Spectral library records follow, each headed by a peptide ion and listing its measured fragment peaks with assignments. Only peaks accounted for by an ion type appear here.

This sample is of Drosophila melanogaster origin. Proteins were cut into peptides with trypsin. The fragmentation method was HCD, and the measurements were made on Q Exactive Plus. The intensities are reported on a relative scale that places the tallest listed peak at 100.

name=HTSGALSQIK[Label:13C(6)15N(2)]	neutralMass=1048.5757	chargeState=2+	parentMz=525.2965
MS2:
74.060[4] (immonium T)
84.045[9] (immonium Q-NH3)
86.097[63] (immonium L/I)
101.072[12] (immonium Q)
110.072[79] (immonium H)
137.117[19] (y_1-H2O)
155.127[21] (y_1)
185.128[13] (internal AL)
211.119[6] (a_2)
216.098[4] (internal SQ)
239.114[38] (b_2)
268.211[8] (y_2)
284.148[3] (b_6^2+)
483.301[4] (y_4)
516.291[100] (precursor-H2O^2+)
567.290[5] (b_6)
724.445[3] (y_7)
764.369[8] (b_8-H2O)
782.379[7] (b_8)
811.477[29] (y_8)
895.465[4] (b_9)
912.524[20] (y_9)
//
Assignment confidence: confident

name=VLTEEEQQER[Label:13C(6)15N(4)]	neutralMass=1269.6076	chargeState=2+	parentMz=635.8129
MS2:
102.056[3] (immonium E)
185.128[13] (y_1)
185.165[96] (a_2)
187.144[3] (internal LT-CO)
197.129[2] (internal LT-H2O)
203.103[13] (internal TE-CO)
213.087[5] (internal TE-H2O)
213.160[61] (b_2)
215.139[7] (internal LT)
231.098[21] (internal TE)
241.082[3] (internal EE-H2O)
259.093[2] (internal EE)
296.197[4] (b_3-H2O)
314.170[9] (y_2)
314.208[12] (b_3)
360.141[6] (internal TEE)
425.240[4] (b_4-H2O)
442.229[9] (y_3)
479.214[2] (y_7^2+)
489.183[2] (internal TEEE)
520.730[10] (y_8-H2O^2+)
529.735[17] (y_8^2+)
554.283[2] (b_5-H2O)
570.287[15] (y_4)
577.272[14] (y_9-H2O^2+)
586.278[5] (y_9^2+)
626.807[27] (precursor-H2O^2+)
699.330[27] (y_5)
810.361[4] (y_6-H2O)
828.373[45] (y_6)
939.403[4] (y_7-H2O)
957.415[32] (y_7)
1040.451[5] (y_8-H2O)
1041.438[3] (y_8-NH3)
1058.463[100] (y_8)
1171.546[6] (y_9)
//
Assignment confidence: confident

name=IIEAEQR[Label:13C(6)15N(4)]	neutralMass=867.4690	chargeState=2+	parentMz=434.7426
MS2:
84.045[1] (immonium E-H2O)
86.097[100] (immonium L/I)
102.056[3] (immonium E)
185.128[4] (y_1)
199.181[73] (a_2)
215.140[1] (internal IE-CO)
227.176[19] (b_2)
243.134[3] (internal IE)
313.186[9] (y_2)
356.218[1] (b_3)
378.199[3] (y_6^2+)
442.229[2] (y_3)
513.266[15] (y_4)
624.299[6] (y_5-H2O)
642.309[54] (y_5)
755.393[9] (y_6)
//
Assignment confidence: confident

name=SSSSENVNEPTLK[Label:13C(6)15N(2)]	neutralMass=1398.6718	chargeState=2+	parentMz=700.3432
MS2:
102.056[9] (immonium E)
137.117[17] (y_1-H2O)
147.077[33] (a_2)
155.127[32] (y_1)
157.061[18] (b_2-H2O)
175.072[38] (b_2)
199.072[9] (internal SE-H2O)
217.082[7] (internal SE)
244.093[42] (b_3-H2O)
262.103[5] (b_3)
268.211[12] (y_2)
286.104[19] (internal SSE-H2O)
304.114[6] (internal SSE)
331.125[21] (b_4-H2O)
369.259[8] (y_3)
448.302[8] (y_4-H2O)
460.168[10] (b_5-H2O)
466.312[87] (y_4)
575.194[9] (b_6-NH3)
577.343[9] (y_5-H2O)
592.220[7] (b_6)
595.354[19] (y_5)
604.305[9] (y_11-H2O^2+)
691.287[12] (b_7)
709.398[100] (y_6)
808.466[38] (y_7)
922.509[68] (y_8)
934.376[7] (b_9)
1051.552[34] (y_9)
1138.585[31] (y_10)
1225.616[22] (y_11)
//
Assignment confidence: confident

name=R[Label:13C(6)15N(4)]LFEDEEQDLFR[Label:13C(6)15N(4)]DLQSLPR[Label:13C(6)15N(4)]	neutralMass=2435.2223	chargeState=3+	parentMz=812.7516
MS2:
173.129[16] (internal SL-CO)
183.149[10] (internal LP-CO)
185.128[27] (y_1)
201.124[21] (internal SL)
211.144[11] (internal LP)
242.150[10] (internal LQ)
282.180[15] (y_2)
556.314[11] (b_4)
632.868[100] (y_10^2+)
671.338[30] (b_5)
723.439[18] (y_6)
754.412[20] (y_12^2+)
800.388[12] (b_6)
806.742[76] (precursor-H2O^3+)
818.930[11] (y_13^2+)
857.401[23] (b_13^2+)
883.456[37] (y_14^2+)
940.969[10] (y_15^2+)
1005.491[11] (y_16^2+)
1078.036[21] (b_17^2+)
1078.546[38] (b_17^2+ isotope)
1126.552[11] (b_18^2+)
1135.570[21] (y_18^2+)
1172.509[45] (b_9)
//
Assignment confidence: confident